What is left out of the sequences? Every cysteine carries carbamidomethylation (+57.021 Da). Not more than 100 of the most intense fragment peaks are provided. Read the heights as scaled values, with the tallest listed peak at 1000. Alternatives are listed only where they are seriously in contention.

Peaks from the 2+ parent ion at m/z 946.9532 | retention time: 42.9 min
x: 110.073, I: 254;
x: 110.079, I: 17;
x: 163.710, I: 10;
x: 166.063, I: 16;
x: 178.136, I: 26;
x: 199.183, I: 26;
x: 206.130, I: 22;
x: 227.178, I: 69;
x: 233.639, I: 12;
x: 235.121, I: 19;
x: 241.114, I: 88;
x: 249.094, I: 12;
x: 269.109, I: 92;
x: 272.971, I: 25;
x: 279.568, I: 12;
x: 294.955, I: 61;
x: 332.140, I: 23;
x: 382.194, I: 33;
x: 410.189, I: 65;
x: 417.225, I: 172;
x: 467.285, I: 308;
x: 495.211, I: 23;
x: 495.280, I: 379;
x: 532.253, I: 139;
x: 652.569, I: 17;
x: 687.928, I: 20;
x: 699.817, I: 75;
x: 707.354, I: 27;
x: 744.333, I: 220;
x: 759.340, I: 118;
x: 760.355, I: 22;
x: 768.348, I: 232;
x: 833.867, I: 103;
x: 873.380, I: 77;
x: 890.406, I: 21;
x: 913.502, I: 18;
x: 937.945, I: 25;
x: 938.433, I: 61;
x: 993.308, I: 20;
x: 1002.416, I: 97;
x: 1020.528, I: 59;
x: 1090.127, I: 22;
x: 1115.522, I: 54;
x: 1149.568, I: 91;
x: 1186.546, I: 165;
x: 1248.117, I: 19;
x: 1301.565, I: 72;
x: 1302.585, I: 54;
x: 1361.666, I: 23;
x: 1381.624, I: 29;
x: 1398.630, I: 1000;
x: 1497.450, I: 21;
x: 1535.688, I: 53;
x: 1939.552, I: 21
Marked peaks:
417.225  y3+ +QNR
532.253  y4+ +D
744.333  y6+ +PD
873.380  y7+ +E
1002.416  y8+ +E
1186.546  y10+ +AL
1301.565  y11+ +D
1398.630  y12+ +P
699.817  y12++
1535.688  y13+ +H
768.348  y13++
833.867  y14++ +M
890.406  y15++ +L
227.178  b2+ +LL
495.280  b4+ +MH
707.354  b6+ +PD
1020.528  b9+ +ALE
1149.568  b10+ +E
1361.666  b12+ +PD
759.340  y13-H2O++
199.183  a2+
467.285  a4+
937.945  prec-H2O++
938.433  prec-NH3++
235.121  internal HP
241.114  internal MH-CO
269.109  internal MH
382.194  internal LMH
110.073  imm. H
Likeliest peptide: LLMHPDALEEPDDQNR
Match confidence: 0.99
Modifications: none; Mass error: +9.7 ppm; Protein: Low affinity immunoglobulin gamma Fc region receptor II-b (FCGR2B, P31994); Protein positions: 294-309; Order not shown by the fragments: A7-L8, P11-D12, Q14-R16

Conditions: Species of origin: Homo sapiens. The fragments were produced by HCD.